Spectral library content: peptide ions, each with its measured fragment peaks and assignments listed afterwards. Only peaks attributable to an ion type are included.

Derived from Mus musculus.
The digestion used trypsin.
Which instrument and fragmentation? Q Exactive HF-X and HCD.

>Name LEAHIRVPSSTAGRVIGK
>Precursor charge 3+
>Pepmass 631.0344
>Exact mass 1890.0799
|mz|abundance|assignment|
|---:|---:|---:|
|130.087|17|y1-NH3|
|147.112|18|y1|
|186.123|20|y2-H2O|
|204.135|12|y2|
|215.139|44|a2|
|243.133|33|b2|
|360.709|14|b6^2|
|410.245|7|b7^2|
|416.294|10|y4|
|451.225|11|b4|
|502.291|7|b9^2|
|526.645|20|y15^3|
|536.803|11|y11^2|
|545.797|9|b10^2|
|550.325|65|y16^3|
|587.330|20|b11-H2O^2|
|593.334|24|y17^3|
|625.351|24|prec-NH3^3|
|629.405|11|y6|
|655.382|8|y13-H2O^2|
|664.388|20|y13^2|
|700.448|14|y7|
|720.934|38|y14^2|
|721.436|42|y14^2 13C|
|789.470|41|y15^2|
|819.481|10|b7|
|824.985|100|y16^2|
|889.518|40|y17^2|
|1072.597|15|y11|
//
Estimated confidence: secure, 99%